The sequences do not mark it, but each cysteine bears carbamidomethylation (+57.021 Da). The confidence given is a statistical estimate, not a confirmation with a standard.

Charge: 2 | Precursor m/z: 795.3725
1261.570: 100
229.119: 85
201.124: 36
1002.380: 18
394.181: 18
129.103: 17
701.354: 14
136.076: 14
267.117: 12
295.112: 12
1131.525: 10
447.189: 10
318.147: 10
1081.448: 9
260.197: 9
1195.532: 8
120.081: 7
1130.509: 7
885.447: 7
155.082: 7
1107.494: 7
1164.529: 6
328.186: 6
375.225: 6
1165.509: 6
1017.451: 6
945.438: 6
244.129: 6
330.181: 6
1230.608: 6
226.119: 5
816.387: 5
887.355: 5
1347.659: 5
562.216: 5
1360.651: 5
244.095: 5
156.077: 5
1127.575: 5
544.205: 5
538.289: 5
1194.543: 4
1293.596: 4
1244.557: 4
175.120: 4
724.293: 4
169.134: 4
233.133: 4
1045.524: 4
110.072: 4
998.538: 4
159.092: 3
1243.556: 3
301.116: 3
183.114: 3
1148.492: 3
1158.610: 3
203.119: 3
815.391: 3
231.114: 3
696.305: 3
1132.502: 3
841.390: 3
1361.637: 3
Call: VEVPGYENYYDKL as its M+1 isotope
Confidence in the match: 80%
Not ruled out: VEVPGYEN[Deamidated]YYDKL (prob. 5%)
Deamidation and a 13C precursor both add about 1 Da.
Source protein: Elongation factor 2 (SMACR_00852, A0A8S9A7J5)
Location: 832-844
Peak labels (first sequence): 136.076 immonium Y; 155.082 internal PG; 201.124 a(2); 229.119 b(2); 244.095 internal EN; 244.129 internal DK; 260.197 y(2); 318.147 internal PGY; 328.186 b(3); 375.225 y(3); 447.189 internal PGYE; 538.289 y(4); 701.354 y(5); 724.293 internal PGYENY; 815.391 y(6); 1107.494 y(8); 1164.529 y(9); 1243.556 y(10)-H2O; 1244.557 y(10)-NH3; 1261.570 y(10); 1360.651 y(11)

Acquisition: The sample was taken from Sordaria macrospora. Conditions of this sample: material: mycelium; medium: biomalt maize medium (BMM), liquid; time: 3 days growth; extract: anti-TagRFP-T pulldown, in-gel tryptic digest. Proteins were proteolysed with trypsin. Spectra from Q Exactive HF. Note that fragments of known charge are reported as if singly charged.